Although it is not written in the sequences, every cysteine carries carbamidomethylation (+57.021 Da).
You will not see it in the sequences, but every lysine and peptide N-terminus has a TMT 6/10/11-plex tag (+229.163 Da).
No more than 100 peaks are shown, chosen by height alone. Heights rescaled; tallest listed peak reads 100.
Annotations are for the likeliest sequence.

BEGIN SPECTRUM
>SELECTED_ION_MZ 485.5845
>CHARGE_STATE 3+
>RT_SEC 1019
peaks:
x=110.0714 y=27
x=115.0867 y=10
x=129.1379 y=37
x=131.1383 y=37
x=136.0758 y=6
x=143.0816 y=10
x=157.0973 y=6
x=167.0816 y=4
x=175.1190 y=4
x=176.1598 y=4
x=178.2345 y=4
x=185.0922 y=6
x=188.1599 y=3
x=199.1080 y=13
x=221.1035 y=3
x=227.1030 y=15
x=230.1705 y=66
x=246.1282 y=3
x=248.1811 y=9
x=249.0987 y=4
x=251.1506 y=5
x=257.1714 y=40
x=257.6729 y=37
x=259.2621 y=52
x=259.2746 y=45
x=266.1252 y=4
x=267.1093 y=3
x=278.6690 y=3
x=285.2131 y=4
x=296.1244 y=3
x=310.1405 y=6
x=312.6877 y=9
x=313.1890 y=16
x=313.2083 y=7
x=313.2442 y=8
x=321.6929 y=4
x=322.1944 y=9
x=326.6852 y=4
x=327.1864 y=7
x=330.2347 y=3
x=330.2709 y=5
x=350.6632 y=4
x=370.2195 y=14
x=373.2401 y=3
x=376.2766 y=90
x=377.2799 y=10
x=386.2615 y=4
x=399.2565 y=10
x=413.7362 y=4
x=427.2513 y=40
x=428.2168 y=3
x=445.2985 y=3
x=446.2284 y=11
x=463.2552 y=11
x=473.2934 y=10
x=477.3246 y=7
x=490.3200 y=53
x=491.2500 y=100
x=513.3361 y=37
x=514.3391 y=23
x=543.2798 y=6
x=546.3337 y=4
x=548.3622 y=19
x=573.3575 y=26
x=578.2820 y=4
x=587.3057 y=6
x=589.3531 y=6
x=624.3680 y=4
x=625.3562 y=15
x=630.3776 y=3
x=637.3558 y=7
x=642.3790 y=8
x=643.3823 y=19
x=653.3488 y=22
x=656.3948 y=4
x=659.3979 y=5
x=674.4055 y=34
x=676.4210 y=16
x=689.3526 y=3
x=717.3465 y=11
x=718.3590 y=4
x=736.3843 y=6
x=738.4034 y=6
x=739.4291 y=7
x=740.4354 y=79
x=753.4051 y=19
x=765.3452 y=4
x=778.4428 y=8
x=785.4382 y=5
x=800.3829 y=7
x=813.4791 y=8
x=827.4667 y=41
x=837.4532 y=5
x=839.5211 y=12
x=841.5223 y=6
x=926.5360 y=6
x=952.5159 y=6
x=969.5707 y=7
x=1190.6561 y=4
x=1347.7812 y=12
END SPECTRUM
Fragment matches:
  129.1379 reporter ion
  131.1383 reporter ion
  230.1705 whole tag
  376.2766 y1
  377.2799 y1 isotope
  427.2513 b2-CH4SO
  463.2552 a2
  473.2934 y2-NH3
  490.3200 y2
  491.2500 b2
  573.3575 y3-CH4SO
  637.3558 y3
  653.3488 b4-CH4SO
  674.4055 y4-CH4SO
  689.3526 a4
  717.3465 b4
  738.4034 y4
  800.3829 b5-H2O
Proposed sequence: M[Oxidation]NPETM[Oxidation]NK
Confidence: 99%
Modified residues: oxidation on M1 and oxidation on M6
Theoretical neutral mass: 1453.7311 Da
Precursor mass error: +0.4 ppm
Matched intensity: 39%
Cleavages seen: 5 of 7
Protein's organism: Bacillus subtilis
Observed mass: 1453.732 Da

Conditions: In terms of species, the sample is from Bacillus subtilis PY79. Sample conditions: strain: PY79; material: mature spores; extract: high pH reversed-phase peptide fraction; fraction: 3. Proteolytic enzyme: trypsin. The data come from Orbitrap Fusion.